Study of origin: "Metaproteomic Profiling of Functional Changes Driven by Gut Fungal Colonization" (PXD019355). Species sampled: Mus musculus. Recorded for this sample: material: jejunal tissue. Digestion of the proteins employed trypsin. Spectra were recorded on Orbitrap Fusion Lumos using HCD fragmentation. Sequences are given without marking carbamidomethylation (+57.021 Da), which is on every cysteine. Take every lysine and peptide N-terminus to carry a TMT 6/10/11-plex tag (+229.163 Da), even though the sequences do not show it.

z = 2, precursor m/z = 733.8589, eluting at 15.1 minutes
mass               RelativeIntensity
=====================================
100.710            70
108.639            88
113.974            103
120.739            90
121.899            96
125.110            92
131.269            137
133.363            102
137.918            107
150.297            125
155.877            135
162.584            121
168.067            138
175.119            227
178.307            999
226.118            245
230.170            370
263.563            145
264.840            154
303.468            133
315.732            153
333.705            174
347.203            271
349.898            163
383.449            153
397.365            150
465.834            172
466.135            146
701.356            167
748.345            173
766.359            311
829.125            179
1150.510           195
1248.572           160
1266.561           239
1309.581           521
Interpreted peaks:
- 175.12: y1
- 230.17: whole tag
- 347.20: y3
- 701.36: y6
- 748.35: b5-H2O
- 766.36: b5
- 1150.51: y10
Top candidate: SSCTTPQEATR (confidence 0.75) or other (confidence 0.25)